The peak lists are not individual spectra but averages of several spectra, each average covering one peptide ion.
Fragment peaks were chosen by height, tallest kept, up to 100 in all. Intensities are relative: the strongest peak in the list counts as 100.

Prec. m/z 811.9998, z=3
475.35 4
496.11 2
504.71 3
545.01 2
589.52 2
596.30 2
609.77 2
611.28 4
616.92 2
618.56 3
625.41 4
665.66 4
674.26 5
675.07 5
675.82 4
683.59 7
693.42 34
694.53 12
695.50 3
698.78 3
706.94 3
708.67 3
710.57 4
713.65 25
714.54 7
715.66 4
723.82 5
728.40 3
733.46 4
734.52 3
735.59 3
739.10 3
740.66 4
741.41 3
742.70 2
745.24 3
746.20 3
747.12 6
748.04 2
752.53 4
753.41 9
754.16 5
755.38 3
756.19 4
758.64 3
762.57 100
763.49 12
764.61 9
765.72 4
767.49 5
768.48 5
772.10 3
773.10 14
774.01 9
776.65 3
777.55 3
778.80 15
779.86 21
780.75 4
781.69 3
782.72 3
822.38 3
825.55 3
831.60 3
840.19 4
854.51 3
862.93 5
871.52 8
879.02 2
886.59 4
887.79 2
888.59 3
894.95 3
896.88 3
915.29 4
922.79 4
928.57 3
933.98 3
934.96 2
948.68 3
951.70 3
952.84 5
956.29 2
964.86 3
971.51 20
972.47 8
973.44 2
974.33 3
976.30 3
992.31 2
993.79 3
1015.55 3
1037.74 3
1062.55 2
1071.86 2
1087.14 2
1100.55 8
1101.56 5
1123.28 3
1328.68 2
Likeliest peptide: T(ph)SSKNNNS(ph)IDLEYDPYTGQK
Probability: 30%
Alternative assignments: TS(ph)SKNNNS(ph)IDLEYDPYTGQK [25%]; TSS(ph)KNNNS(ph)IDLEYDPYTGQK [15%]; T(ph)SS(ph)KNNNSIDLEYDPYTGQK [10%]; other [20%]
The peaks do not settle the modification site.
Peak annotations under the best match:
y5	596.30
y6	693.42
y6 isotope	694.53
b7-H3PO4	728.40
b14-H3PO4 2+	822.38
y8	971.51
y8 isotope	972.47
y9	1100.55
y9 isotope	1101.56
y11	1328.68

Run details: Derived from Plasmodium falciparum. The spectra were recorded with CID fragmentation. Fragment m/z values are accurate only to about 0.5.